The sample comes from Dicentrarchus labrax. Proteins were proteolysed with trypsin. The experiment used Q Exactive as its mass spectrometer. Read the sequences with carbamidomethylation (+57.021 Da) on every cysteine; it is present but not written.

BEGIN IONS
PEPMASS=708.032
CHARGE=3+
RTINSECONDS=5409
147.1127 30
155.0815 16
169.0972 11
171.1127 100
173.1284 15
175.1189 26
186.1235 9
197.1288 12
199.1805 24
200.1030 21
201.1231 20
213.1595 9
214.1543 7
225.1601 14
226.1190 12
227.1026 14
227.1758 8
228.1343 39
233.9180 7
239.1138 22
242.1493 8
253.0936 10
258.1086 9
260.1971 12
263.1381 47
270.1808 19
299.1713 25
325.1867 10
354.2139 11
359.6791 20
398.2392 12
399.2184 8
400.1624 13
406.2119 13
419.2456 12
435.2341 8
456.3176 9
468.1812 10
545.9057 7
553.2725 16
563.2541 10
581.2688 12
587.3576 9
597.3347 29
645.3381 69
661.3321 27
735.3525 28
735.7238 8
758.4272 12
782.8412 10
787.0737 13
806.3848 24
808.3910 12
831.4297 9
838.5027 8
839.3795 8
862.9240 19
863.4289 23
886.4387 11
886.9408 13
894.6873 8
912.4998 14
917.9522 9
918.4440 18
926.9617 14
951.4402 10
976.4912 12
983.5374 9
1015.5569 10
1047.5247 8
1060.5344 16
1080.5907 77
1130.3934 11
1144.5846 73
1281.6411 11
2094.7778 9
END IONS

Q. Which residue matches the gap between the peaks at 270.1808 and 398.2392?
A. A residue mass of 128.0586, that of glutamine (Q), matches the observed gap of 128.0584.

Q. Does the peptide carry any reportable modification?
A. Yes, list oxidation on M12.

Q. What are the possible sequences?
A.
#1 VAVQLNDTHPAM[Oxidation]AIPELMR | high

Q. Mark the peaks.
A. b2 = 171.11, y10-CH4SO = 1080.59, y10 = 1144.58, y5 = 645.34, y1 = 175.12, int. AVQ = 299.17, y14 2+ = 806.38, y15 2+ isotope = 863.43, b3 = 270.18, y15 2+ = 862.92, y16-NH3 2+ = 918.44, y16 2+ = 926.96, y8-CH4SO = 912.50, y8 = 976.49, y6 = 758.43, y3 = 419.25, b4 = 398.24, y11 = 1281.64, int. NDTH = 468.18, y9-CH4SO = 983.54, y16-H2O 2+ = 917.95, y9 = 1047.52

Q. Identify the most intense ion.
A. m/z 171.1127 corresponds to b2, i.e. the first 2 residues (VA), charge 1+.

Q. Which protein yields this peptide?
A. Alpha-1,4 glucan phosphorylase (pygl, A0A8C4IMS3), residues 371 to 389.